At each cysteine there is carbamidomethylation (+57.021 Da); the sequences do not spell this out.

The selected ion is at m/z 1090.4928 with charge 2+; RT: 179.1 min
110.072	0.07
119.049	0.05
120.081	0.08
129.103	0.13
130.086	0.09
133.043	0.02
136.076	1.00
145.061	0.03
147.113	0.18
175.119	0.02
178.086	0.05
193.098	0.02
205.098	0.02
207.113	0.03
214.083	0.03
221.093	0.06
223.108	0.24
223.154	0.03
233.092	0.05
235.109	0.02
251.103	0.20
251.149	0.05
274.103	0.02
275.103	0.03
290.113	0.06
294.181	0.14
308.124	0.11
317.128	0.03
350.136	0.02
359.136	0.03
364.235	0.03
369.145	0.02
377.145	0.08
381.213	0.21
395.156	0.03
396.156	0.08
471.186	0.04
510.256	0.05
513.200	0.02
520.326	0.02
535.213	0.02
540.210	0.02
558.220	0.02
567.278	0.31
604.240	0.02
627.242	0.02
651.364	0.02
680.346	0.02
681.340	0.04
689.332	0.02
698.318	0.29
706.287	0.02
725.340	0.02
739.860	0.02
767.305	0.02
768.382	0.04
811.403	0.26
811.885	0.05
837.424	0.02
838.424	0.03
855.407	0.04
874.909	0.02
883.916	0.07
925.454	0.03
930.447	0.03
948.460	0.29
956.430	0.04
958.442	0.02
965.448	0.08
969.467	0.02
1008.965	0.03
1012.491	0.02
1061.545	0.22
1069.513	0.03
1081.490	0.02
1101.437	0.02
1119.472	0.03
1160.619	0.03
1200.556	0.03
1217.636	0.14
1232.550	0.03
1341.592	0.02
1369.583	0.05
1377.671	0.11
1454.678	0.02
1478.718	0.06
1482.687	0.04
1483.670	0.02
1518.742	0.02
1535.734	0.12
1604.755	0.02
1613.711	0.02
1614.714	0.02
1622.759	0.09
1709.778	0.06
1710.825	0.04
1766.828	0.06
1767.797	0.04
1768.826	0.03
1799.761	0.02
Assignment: YSYGSSGTCGVLHLMGESFK (confidence 0.99)
Molecular formula: C95H142N24O31S2 | Precursor error: -0.2 ppm | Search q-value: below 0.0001 | Protein's organism: Bordetella bronchiseptica | Residues whose order the peaks leave open: none
Fragment annotation: 147.113 is y1 +K, 294.181 is y2 +F, 381.213 is y3 +S, 510.256 is y4 +E, 567.278 is y5 +G, 698.318 is y6 +M, 811.403 is y7 +L, 948.460 is y8 +H, 1061.545 is y9 +L, 1160.619 is y10 +V, 1217.636 is y11 +G, 1377.671 is y12 +C, 689.332 is y12 2+, 1478.718 is y13 +T, 739.860 is y13 2+, 1535.734 is y14 +G, 1622.759 is y15 +S, 811.885 is y15 2+, 855.407 is y16 2+ +S, 1766.828 is y17 +G, 883.916 is y17 2+, 965.448 is y18 2+ +Y, 1008.965 is y19 2+ +S, 251.103 is b2 +YS, 471.186 is b4 +YG, 558.220 is b5 +S, 1369.583 is b13, 1613.711 is b15 +LM, 1799.761 is b17 +GE, 129.103 is y1-H2O, 130.086 is y1-NH3, 930.447 is y8-H2O, 1604.755 is y15-H2O, 874.909 is y17-H2O 2+, 956.430 is y18-H2O 2+, 233.092 is b2-H2O, 396.156 is b3-H2O, 540.210 is b5-H2O, 627.242 is b6-H2O, 1101.437 is b11-H2O, 223.108 is a2, 1341.592 is a13, 1081.490 is precursor-H2O 2+, 145.061 is int GS, 193.098 is int YG-CO, 207.113 is int SF-CO, 221.093 is int YG, 223.154 is int LH-CO, 235.109 is int SF, 251.149 is int LH, 274.103 is int GES, 290.113 is int SYG-H2O, 308.124 is int SYG, 317.128 is int CGV, 364.235 is int LHL, 395.156 is int SYGS, 110.072 is imm(H), 120.081 is imm(F), 133.043 is imm(C(cam)), 136.076 is imm(Y), 1614.714 is b15 isotope

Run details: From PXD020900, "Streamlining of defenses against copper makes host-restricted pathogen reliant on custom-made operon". Source organism: Bordetella bronchiseptica. The sample: material: cells; medium: Stainer-Scholte medium. The peptides result from digestion with trypsin. The instrument used was Q Exactive.